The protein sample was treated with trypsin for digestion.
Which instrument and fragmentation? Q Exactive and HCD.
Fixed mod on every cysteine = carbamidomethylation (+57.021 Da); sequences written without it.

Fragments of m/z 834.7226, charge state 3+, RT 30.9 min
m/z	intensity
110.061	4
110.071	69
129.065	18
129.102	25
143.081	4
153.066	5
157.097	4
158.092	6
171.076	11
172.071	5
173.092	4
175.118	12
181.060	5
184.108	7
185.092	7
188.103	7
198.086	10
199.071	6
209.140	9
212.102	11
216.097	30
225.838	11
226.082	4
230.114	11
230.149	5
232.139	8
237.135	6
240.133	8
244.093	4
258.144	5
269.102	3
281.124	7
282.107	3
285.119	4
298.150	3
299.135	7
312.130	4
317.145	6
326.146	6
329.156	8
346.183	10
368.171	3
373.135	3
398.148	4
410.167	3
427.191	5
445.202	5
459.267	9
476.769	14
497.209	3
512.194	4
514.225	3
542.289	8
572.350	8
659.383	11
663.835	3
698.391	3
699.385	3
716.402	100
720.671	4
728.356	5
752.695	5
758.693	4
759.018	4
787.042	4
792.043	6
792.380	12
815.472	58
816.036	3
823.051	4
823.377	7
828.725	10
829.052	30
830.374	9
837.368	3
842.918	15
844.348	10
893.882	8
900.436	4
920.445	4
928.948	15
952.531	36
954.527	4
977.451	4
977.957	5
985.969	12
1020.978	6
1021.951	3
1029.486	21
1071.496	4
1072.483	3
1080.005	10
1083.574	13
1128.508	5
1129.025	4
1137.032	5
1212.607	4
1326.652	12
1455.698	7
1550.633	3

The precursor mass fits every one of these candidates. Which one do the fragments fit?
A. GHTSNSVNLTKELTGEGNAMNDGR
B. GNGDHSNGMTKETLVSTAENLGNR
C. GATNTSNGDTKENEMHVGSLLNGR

The answer is C, GATNTSNGDTKENEMHVGSLLNGR.

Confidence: 0.99
Peak annotations: 110.071: imm. H, 129.065: b2, 129.102: int VG-CO, 157.097: int VG, 158.092: y1-NH3, 172.071: int NG, 173.092: int AT, 175.118: y1, 188.103: int TN-CO, 198.086: int TN-H2O, 209.140: int HV-CO, 212.102: b3-H2O, 216.097: int TN, 226.082: int EN-H2O, 230.114: b3, 230.149: int TK, 232.139: y2, 237.135: int HV, 240.133: int KE-H2O, 244.093: int EN, 258.144: int KE, 299.135: int TNT-H2O, 317.145: int TNT, 326.146: b4-H2O, 329.156: y3-NH3, 346.183: y3, 368.171: int MHV, 373.135: int ENE, 398.148: int EMH, 427.191: b5-H2O, 445.202: b5, 459.267: y4, 476.769: y9 2+, 512.194: int NEMH, 514.225: b6-H2O, 542.289: y10 2+, 572.350: y5, 659.383: y6, 663.835: y12 2+, 698.391: y7-H2O, 699.385: y7-NH3, 716.402: y7, 728.356: y13 2+, 792.043: y22 3+, 792.380: y22 3+ isotope, 815.472: y8, 828.725: parent-H2O 3+, 829.052: parent-NH3 3+, 842.918: y15 2+, 844.348: b16 2+, 893.882: b17 2+, 900.436: y16 2+, 920.445: y17-NH3 2+, 928.948: y17 2+, 952.531: y9, 977.451: y18-NH3 2+, 977.957: y18-NH3 2+ isotope, 985.969: y18 2+, 1020.978: y19-NH3 2+, 1029.486: y19 2+, 1071.496: y20-NH3 2+, 1080.005: y20 2+, 1083.574: y10, 1128.508: y21-NH3 2+, 1137.032: y21 2+, 1212.607: y11, 1326.652: y12, 1455.698: y13, 1550.633: b15